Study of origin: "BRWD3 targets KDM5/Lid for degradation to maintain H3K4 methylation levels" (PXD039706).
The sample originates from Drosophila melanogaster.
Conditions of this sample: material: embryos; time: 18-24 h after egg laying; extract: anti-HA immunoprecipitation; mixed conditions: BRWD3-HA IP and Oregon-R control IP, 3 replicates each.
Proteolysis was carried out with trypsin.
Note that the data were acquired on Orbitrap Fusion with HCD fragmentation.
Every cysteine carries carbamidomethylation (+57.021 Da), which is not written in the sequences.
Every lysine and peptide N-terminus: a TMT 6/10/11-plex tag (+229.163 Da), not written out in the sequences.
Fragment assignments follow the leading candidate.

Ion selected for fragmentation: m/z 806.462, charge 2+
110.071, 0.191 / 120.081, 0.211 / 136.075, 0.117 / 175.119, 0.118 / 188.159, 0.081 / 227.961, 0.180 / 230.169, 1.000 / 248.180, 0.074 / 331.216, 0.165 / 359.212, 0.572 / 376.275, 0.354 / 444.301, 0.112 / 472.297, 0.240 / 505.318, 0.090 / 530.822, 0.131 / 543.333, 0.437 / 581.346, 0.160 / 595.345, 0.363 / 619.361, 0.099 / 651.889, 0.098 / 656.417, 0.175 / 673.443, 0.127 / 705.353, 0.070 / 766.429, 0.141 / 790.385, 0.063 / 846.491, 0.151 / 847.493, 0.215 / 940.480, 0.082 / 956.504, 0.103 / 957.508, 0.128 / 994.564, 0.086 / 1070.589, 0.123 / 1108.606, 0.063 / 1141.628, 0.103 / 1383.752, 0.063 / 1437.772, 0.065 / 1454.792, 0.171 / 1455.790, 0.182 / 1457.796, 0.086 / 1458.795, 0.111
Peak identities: {"y1": 376.275, "y2": 505.318, "y3": 619.361, "y4": 766.429, "y5": 956.504, "b1": 359.212, "b2": 472.297, "b3": 543.333, "b4": 656.417, "b5": 846.491, "a1": 331.216, "a2": 444.301, "immonium F": 120.081, "tag ion": 230.169}
Best hit: EIALW[Trp->Kynurenin]FNEK 0.90
Theoretical neutral mass: 1610.9074 Da; Explained intensity: 54%; Bonds covered: 8 of 8; Source protein: Nucleoside diphosphate kinase (awd, P08879); Residues: 130-138; Observed mass: 1610.909 Da; Stretches of unproven order: none